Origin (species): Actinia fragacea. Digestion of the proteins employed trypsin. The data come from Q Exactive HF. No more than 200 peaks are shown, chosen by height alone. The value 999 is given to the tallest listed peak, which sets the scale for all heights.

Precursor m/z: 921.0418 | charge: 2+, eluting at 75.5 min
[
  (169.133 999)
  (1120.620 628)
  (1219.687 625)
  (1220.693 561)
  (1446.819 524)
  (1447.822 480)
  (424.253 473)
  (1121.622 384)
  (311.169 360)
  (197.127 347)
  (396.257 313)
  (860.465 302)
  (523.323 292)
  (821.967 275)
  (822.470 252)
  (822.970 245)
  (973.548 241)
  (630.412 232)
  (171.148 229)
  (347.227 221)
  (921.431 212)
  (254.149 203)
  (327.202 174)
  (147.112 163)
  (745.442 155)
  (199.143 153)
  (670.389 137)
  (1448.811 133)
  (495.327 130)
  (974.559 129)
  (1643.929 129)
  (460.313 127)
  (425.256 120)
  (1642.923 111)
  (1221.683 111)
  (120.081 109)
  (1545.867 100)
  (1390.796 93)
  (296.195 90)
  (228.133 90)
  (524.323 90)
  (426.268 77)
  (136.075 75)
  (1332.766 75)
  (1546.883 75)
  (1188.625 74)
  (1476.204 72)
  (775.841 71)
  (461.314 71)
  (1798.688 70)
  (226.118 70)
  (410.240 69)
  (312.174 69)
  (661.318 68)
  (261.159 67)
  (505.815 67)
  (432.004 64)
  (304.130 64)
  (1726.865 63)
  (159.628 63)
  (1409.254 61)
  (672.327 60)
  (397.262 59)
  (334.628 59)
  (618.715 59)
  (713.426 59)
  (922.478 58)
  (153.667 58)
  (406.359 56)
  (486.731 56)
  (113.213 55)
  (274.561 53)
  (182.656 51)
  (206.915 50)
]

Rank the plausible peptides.
VVPVGGIVFIDDGLISLK 99%

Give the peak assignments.
m/z 169.133: int(VP-CO)
m/z 1120.620: y(10)
m/z 1219.687: y(11)
m/z 1220.693: y(11)+i
m/z 1446.819: y(14)
m/z 1447.822: y(14)+i
m/z 424.253: int(PVGGI)
m/z 1121.622: y(10)+i
m/z 311.169: int(PVGG)
m/z 197.127: int(VP)
m/z 860.465: y(8)
m/z 523.323: int(PVGGIV)
m/z 821.967: y(16)(2+)
m/z 822.470: y(16)(2+)+i
m/z 822.970: y(16)(2+)+2i
m/z 973.548: y(9)
m/z 630.412: y(6)
m/z 171.148: a(2)
m/z 347.227: y(3)
m/z 254.149: int(PVG)
m/z 327.202: int(VGGI)
m/z 147.112: y(1)
m/z 745.442: y(7)
m/z 199.143: b(2)
m/z 974.559: y(9)+i
m/z 1643.929: y(16)+i
m/z 460.313: y(4)
m/z 425.256: int(PVGGI)+i
m/z 1642.923: y(16)
m/z 120.081: immonium F
m/z 1545.867: y(15)
m/z 296.195: b(3)
m/z 228.133: int(GGI)
m/z 524.323: int(PVGGIV)+i
m/z 1332.766: y(12)
m/z 1546.883: y(15)+i
m/z 461.314: y(4)+i
m/z 312.174: int(PVGG)+i
m/z 261.159: int(FI)

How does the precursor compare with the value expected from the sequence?
Since the calculated m/z is 921.0428, the error works out to -1.1 ppm.

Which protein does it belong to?
Pyruvate kinase (LOC116300021, A0A6P8I9C5, Actinia tenebrosa), residues 165 to 182.

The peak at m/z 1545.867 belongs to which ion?
The signal at m/z 1545.867 corresponds to y(15), namely the last 15 residues (VGGIVFIDDGLISLK), charge 1+.

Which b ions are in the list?
b2 and b3.